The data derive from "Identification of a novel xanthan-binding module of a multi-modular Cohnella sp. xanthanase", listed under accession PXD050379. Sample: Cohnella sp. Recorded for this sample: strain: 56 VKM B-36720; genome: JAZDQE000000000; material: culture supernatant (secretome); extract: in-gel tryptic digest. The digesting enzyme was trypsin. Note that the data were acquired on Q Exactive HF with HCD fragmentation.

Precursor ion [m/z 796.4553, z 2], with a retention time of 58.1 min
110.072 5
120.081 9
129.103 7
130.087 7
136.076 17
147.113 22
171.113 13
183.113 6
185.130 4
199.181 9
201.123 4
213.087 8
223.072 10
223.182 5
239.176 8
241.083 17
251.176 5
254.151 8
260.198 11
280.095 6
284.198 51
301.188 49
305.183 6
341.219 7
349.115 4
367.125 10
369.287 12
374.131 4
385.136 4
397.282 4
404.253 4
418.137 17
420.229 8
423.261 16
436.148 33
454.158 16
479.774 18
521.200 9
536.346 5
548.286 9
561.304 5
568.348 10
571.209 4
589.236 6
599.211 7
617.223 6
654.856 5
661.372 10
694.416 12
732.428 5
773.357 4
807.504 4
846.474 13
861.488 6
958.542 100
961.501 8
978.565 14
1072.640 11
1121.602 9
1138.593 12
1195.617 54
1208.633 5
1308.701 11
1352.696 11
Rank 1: IGLIGC[Carbamidomethyl]GNISAIYLK
P(correct): 99%
Modified residues: carbamidomethylation on C6
Elemental formula: C72H122N18O20S
Precursor mass error: +9.9 ppm
Explained intensity: 36%
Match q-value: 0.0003
Order not fixed by the main ion series: I1-G2, G7-N8, S10-A11
Explained peaks: 1195.617 -> y_11; 284.198 -> b_3; 147.113 -> y_1; 136.076 -> imm Y; 423.261 -> y_3; 978.565 -> y_9; 171.113 -> b_2; 1138.593 -> y_10; 369.287 -> a_4; 694.416 -> y_6; 260.198 -> y_2; 1308.701 -> y_12; 129.103 -> y_1-H2O; 130.087 -> y_1-NH3; 341.219 -> internal GLIG; 654.856 -> y_12++; 536.346 -> y_4; 807.504 -> y_7; 397.282 -> b_4; 404.253 -> y_7++